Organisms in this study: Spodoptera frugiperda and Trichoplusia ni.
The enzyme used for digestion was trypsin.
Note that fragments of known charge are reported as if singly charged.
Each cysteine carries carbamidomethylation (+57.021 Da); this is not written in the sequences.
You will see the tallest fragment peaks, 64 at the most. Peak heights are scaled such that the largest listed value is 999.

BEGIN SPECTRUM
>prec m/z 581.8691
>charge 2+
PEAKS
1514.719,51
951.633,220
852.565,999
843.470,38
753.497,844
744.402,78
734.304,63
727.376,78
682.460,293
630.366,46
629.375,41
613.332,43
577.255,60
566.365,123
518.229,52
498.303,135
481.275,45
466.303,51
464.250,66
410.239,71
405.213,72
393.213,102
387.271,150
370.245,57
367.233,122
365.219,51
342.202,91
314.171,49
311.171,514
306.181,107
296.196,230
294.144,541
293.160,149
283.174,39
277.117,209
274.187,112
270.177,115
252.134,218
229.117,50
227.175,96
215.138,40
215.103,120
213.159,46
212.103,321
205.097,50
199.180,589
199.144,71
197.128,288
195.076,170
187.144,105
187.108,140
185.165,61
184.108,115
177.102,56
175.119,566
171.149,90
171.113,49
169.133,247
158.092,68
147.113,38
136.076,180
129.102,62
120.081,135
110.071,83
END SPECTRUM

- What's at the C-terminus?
  Arginine (R)

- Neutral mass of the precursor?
  1161.724 Da, the result of (m/z minus 1.00728) times 2.

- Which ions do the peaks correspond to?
  175.119 = y1 +R; 387.271 = y3 +VL; 682.460 = y6 +VPV; 753.497 = y7 +A; 852.565 = y8 +V; 951.633 = y9 +V; 212.103 = b2 +NP; 311.171 = b3 +V; 410.239 = b4 +V; 481.275 = b5 +A; 158.092 = y1-NH3; 370.245 = y3-NH3; 566.365 = y5-NH3; 195.076 = b2-NH3; 293.160 = b3-H2O; 294.144 = b3-NH3; 393.213 = b4-NH3; 464.250 = b5-NH3; 184.108 = a2; 283.174 = a3; 169.133 = int PV-CO; 171.113 = int VA; 171.149 = int VV-CO; 185.165 = int VL-CO; 197.128 = int PV; 199.144 = int VV; 213.159 = int VL; 296.196 = int PVV; 367.233 = int PVVA; 466.303 = int PVVAV

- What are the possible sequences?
  NPVVAVPVVLR (almost certain, 99%)

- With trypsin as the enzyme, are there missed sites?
  It has none.

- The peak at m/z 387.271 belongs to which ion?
  The ion observed at m/z 387.271 is y3. It represents the last 3 residues (VLR), charge 1+.

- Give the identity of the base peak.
  The peak at m/z 852.565 is the ion y8, which here means the last 8 residues (VAVPVVLR), charge 1+.

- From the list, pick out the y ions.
  y1, y3, y6, y7, y8 and y9.